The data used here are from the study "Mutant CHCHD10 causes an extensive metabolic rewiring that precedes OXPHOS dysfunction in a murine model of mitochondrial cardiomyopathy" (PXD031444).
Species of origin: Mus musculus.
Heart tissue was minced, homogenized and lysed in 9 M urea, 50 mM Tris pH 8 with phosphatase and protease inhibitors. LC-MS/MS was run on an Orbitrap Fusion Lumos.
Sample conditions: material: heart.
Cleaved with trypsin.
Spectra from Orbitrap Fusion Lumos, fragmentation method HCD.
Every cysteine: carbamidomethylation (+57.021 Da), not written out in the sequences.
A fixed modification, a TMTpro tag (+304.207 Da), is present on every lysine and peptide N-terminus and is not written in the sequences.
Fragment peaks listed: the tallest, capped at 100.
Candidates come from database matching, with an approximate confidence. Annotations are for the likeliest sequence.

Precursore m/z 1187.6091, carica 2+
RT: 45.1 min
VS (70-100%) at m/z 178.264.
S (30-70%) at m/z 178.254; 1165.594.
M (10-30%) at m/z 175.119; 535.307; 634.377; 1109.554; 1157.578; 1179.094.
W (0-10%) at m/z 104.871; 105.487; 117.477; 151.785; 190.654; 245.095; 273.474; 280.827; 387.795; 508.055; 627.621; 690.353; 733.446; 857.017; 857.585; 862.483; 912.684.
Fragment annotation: y(1) at 175.12, y(5) at 690.35, b(2) at 535.31, b(3) at 634.38, b(4) at 733.45, b(5) at 862.48, parent-NH3++ at 1179.09
Best match: TEVVETTQVYTEEETRR 90%
Modified residues: only the fixed ones; Calculated monoisotopic mass: 2373.1984 Da; Error: +2.2 ppm; Backbone bonds with an ion: 6 of 16; From protein: Plectin (Plec, Q9QXS1); Location: 3693-3709; Observed mass: 2373.204 Da; Order not fixed by the main ion series: T1-E2, T6-E12, E13-R16